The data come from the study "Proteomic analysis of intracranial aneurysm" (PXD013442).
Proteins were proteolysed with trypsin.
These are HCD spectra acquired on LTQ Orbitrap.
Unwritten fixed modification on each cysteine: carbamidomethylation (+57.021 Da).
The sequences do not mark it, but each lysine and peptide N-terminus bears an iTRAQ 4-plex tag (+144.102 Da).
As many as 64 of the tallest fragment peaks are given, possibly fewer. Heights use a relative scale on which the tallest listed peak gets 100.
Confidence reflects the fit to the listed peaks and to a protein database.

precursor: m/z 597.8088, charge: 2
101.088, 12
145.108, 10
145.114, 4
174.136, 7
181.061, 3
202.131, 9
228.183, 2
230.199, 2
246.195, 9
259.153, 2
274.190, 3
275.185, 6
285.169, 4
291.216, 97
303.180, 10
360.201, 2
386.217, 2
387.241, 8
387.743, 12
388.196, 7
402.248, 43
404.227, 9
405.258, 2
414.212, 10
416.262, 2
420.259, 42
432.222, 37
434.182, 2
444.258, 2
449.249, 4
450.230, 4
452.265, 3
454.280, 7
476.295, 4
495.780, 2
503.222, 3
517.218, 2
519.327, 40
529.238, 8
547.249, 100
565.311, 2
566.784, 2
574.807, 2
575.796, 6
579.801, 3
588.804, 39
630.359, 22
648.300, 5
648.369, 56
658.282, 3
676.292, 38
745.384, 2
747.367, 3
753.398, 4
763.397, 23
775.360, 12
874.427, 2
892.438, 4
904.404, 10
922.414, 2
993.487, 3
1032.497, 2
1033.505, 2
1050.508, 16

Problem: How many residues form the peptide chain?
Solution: Number of residues: 8.

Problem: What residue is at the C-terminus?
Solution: Lysine, K.

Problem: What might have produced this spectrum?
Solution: GTEDEVEK
Certainty: high
Alternatives: n/a

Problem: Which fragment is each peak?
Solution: 547.249: b4, 291.216: y1, 648.369: y4, 402.248: y2-H2O, 420.259: y2, 519.327: y3, 588.804: parent-H2O(2+), 676.292: b5, 432.222: b3, 763.397: y5, 630.359: y4-H2O, 775.360: b6, 145.108: cleaved tag, 414.212: b3-H2O, 303.180: b2, 904.404: b7, 202.131: b1, 404.227: a3, 529.238: b4-H2O, 174.136: a1, 275.185: a2, 648.300: a5, 285.169: b2-H2O, 892.438: y6, 993.487: y7, 274.190: y1-NH3, 747.367: a6, 658.282: b5-H2O, 745.384: y5-H2O, 874.427: y6-H2O

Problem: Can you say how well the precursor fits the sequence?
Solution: Since the calculated m/z is 597.8082, the error works out to +0.9 ppm.

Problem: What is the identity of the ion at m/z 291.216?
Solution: The ion y1 gives the peak at m/z 291.216; it corresponds to the last residue (K), charge 1+.